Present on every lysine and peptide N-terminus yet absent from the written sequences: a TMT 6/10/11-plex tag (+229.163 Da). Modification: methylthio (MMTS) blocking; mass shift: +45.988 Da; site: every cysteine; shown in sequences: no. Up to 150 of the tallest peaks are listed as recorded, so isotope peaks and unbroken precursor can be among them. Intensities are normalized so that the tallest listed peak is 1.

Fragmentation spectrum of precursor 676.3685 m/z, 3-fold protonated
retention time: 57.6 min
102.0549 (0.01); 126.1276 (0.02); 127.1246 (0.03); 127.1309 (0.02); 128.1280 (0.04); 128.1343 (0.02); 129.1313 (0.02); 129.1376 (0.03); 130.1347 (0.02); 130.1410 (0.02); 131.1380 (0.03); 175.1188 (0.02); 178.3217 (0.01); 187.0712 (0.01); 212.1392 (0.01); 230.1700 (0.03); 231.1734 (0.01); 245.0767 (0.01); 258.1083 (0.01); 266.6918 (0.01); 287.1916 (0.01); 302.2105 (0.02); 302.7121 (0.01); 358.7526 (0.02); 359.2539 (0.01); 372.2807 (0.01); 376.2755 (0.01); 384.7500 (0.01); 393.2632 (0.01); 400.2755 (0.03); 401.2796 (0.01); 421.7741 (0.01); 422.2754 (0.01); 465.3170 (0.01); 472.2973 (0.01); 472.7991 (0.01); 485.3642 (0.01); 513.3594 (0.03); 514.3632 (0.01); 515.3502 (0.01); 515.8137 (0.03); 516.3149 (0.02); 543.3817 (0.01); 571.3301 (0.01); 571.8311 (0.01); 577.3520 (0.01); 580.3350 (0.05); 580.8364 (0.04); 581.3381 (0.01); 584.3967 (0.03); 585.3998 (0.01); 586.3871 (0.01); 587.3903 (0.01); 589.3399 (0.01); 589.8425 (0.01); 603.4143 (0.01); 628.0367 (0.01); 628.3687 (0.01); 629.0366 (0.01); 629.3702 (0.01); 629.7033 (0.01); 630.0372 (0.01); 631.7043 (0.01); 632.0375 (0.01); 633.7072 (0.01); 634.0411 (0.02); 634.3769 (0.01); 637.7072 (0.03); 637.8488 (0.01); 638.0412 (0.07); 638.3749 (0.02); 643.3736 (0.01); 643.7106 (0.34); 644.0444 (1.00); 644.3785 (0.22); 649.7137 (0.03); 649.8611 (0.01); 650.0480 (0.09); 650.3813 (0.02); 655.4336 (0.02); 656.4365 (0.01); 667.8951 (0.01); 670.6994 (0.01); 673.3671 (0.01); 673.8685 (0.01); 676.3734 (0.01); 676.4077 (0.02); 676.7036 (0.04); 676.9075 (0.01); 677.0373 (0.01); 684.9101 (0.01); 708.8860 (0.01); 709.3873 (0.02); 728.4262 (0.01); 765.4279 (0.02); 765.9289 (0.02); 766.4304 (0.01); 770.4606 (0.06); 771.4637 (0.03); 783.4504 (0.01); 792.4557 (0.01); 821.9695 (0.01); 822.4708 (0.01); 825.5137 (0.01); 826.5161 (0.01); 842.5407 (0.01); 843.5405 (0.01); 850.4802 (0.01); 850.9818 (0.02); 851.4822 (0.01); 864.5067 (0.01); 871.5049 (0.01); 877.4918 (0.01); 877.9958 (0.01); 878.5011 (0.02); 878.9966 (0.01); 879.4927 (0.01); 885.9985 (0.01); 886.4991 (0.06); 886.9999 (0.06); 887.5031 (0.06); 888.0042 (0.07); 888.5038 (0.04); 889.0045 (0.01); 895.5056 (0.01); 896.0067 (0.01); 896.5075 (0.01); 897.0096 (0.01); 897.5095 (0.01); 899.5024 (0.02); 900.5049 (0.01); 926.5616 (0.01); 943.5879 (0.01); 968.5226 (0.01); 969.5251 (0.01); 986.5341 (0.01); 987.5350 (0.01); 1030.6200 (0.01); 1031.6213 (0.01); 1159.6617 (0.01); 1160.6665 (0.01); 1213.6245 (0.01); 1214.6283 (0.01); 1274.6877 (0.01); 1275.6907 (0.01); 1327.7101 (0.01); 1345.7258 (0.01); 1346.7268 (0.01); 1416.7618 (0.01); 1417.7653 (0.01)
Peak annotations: 102.0549 immonium E, 126.1276 reporter, 127.1246 reporter, 127.1309 reporter, 128.1280 reporter, 128.1343 reporter, 129.1313 reporter, 129.1376 reporter, 130.1347 reporter, 130.1410 reporter, 131.1380 reporter, 175.1188 y1, 230.1700 intact tag, 231.1734 intact tag 13C, 258.1083 internal-AAD, 266.6918 y2++, 287.1916 b1, 302.2105 y3++, 302.7121 y3++ 13C, 358.7526 y4++, 359.2539 y4++ 13C, 372.2807 a2, 393.2632 y5-H2O++, 400.2755 b2, 401.2796 b2 13C, 421.7741 y6-H2O++, 422.2754 y6-H2O++ 13C, 472.2973 y7-H2O++, 472.7991 y7-H2O++ 13C, 485.3642 a3, 513.3594 b3, 514.3632 y2-H2O, 515.3502 y2-NH3, 515.8137 y8-H3PO4++, 516.3149 y8-H3PO4++ 13C, 580.3350 y9-H3PO4++, 580.8364 y9-H3PO4++ 13C, 581.3381 y9-H3PO4++ 13C2, 584.3967 b4, 585.3998 y3-H2O, 586.3871 y3-NH3, 587.3903 y3-NH3 13C, 603.4143 y3, 637.8488 y10-H3PO4++, 643.7106 precursor-H3PO4+++, 655.4336 b5, 656.4365 b5 13C, 670.6994 precursor-NH3+++, 673.3671 y11-H3PO4++, 673.8685 y11-H3PO4++ 13C, 676.3734 precursor+++, 708.8860 y12-H3PO4++, 709.3873 y12-H3PO4++ 13C, 765.4279 y13-H3PO4++, 765.9289 y13-H3PO4++ 13C, 766.4304 y13-H3PO4++ 13C2, 770.4606 b6, 771.4637 b6 13C, 821.9695 y14-H3PO4++, 822.4708 y14-H3PO4++ 13C, 842.5407 y6-H2O, 843.5405 y6-H2O 13C, 871.5049 a7, 899.5024 b7, 900.5049 b7 13C, 943.5879 y7-H2O, 968.5226 b8-H3PO4, 969.5251 b8-H3PO4 13C, 1030.6200 y8-H3PO4, 1031.6213 y8-H3PO4 13C, 1159.6617 y9-H3PO4, 1160.6665 y9-H3PO4 13C, 1213.6245 b11-H3PO4, 1214.6283 b11-H3PO4 13C, 1274.6877 y10-H3PO4, 1275.6907 y10-H3PO4 13C, 1345.7258 y11-H3PO4, 1346.7268 y11-H3PO4 13C, 1416.7618 y12-H3PO4, 1417.7653 y12-H3PO4 13C
Peptide matches:
1. GILAADES(+79.97)TGSIAKR (0.45)
2. GILAADESTGS(+79.97)IAKR (0.35)
3. GILAADEST(+79.97)GSIAKR (0.20)

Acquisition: The sample under study is from Mus musculus. Sample details: strain: C57BL/6J; material: quadriceps muscle; extract: TiO2 phosphopeptide enrichment (acetyl-lysine flow-through); sex: female; mixed groups: young, aged, aged + Corylin, pooled reference. Cleaved with trypsin. Acquired on Orbitrap Fusion Lumos.